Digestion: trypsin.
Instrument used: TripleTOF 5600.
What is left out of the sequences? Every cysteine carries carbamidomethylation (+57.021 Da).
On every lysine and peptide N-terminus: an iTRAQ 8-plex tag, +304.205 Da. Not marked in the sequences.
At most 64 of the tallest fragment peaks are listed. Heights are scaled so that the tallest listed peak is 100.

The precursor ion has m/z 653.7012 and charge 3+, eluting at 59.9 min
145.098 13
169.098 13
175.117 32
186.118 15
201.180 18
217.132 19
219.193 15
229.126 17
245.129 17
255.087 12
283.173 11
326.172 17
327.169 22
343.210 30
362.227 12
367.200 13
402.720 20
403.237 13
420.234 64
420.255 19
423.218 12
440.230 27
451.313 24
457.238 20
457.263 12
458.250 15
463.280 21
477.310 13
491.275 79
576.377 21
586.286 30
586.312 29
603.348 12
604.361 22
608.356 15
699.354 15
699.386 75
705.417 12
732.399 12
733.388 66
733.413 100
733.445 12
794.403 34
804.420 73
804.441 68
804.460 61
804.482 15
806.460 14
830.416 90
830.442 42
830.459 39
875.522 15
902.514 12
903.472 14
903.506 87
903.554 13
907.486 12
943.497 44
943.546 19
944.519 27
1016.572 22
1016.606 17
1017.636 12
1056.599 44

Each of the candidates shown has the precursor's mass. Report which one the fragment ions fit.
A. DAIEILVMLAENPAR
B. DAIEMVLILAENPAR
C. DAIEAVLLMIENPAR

Answer: C, DAIEAVLLMIENPAR.

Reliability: firm, 99%
Peak labels: 169.098: int(PA) | 175.117: y1 | 229.126: y4(2+) | 343.210: y3 | 420.234: b1 | 440.230: y4-NH3 | 463.280: a2 | 491.275: b2 | 576.377: a3 | 586.286: y5 | 604.361: b3 | 699.386: y6 | 733.413: b4 | 804.441: b5 | 830.416: y7 | 903.506: b6 | 943.497: y8 | 1016.606: b7 | 1056.599: y9